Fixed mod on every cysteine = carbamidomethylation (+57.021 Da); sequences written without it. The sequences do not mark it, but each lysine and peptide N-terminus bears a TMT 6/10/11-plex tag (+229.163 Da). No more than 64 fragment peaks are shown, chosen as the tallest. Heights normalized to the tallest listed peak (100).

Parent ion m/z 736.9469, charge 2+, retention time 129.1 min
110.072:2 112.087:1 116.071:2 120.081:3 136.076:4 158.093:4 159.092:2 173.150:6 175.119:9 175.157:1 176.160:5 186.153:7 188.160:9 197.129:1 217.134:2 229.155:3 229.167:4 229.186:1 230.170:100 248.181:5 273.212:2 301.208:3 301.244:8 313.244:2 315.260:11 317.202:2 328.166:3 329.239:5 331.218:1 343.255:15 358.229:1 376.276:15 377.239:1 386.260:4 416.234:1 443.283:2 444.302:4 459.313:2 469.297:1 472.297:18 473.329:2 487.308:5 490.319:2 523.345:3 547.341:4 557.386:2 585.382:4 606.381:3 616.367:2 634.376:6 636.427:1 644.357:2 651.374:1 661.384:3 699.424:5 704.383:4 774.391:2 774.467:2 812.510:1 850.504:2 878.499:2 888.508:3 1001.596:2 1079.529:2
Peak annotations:
y1 +K 376.276
y2 +N 490.319
y3 +G 547.341
y4 +N 661.384
y5 +I 774.467
y6 +N 888.508
y7 +I 1001.596
b1 +I 343.255
b2 +E 472.297
b3 +I 585.382
b4 +N 699.424
b5 +I 812.510
y4-NH3 644.357
a1 315.260
a2 444.302
a3 557.386
tag ion 230.170
Putative IDs:
  IEININGNK [almost certain]
Chemical formula: C59[13C]8H115N15[15N]2O19
Theoretical neutral mass: 1471.8764 Da
Precursor error: +1.9 ppm
Backbone bonds with an ion: 8 of 8
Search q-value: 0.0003
Measured neutral mass: 1471.879 Da

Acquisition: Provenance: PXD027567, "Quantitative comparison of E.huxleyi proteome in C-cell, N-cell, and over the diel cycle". The analysed material came from Emiliania huxleyi. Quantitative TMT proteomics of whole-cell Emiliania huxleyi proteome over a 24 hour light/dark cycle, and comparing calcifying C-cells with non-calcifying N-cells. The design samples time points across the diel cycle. Digestion was done with trypsin. The instrument was Q Exactive HF, and the fragmentation method was HCD.